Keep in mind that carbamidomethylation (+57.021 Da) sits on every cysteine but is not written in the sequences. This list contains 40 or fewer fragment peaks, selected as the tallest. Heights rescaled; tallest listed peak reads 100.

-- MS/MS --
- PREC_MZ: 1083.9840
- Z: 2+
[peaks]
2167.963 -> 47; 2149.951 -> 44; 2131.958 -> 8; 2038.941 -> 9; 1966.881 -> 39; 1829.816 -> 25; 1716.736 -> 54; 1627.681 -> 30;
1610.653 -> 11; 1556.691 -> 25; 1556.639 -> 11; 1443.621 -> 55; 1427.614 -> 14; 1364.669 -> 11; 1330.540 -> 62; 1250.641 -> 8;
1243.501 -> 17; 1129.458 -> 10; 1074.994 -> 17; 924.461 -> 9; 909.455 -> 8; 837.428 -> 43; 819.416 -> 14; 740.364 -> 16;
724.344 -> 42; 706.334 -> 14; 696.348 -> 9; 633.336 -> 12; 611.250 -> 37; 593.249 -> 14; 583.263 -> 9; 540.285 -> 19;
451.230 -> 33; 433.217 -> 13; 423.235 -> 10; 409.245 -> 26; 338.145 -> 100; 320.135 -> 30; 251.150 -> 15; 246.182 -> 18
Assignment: EAHLCILSNNCDEAMYVK
ID confidence: 0.99
Formula: C90H143N25O31S3
Theoretical neutral mass: 2165.9544 Da
Intensity explained: 76%
Bonds covered: 12 of 17
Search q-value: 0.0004
From protein: 40S ribosomal protein S12 (NEMVEDRAFT_v1g171532, A7SK96)
Organism: Nematostella vectensis
Precursor neutral mass: 2165.953 Da
Order not shown by the fragments: E1-A2, C5-I6, N10-D12, V17-K18
Ions assigned:
m/z 246.182: y2
m/z 251.150: HL internal
m/z 320.135: b3-H2O
m/z 338.145: b3
m/z 409.245: y3
m/z 423.235: a4
m/z 433.217: b4-H2O
m/z 451.230: b4
m/z 540.285: y4
m/z 593.249: b5-H2O
m/z 696.348: a6
m/z 706.334: b6-H2O
m/z 724.344: b6
m/z 740.364: y6
m/z 819.416: b7-H2O
m/z 837.428: b7
m/z 924.461: b8
m/z 1129.458: y9
m/z 1243.501: y10
m/z 1330.540: y11
m/z 1427.614: b12
m/z 1443.621: y12
m/z 1556.639: b13
m/z 1610.653: b14-NH3
m/z 1627.681: b14
m/z 1716.736: y14
m/z 1829.816: y15
m/z 1966.881: y16

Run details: Species of origin: Nematostella vectensis. Peptides were produced with trypsin as the protease. The mass spectrometer used for acquisition was Q Exactive. Fragment peaks have been charge-reduced to 1+ wherever their charge could be determined.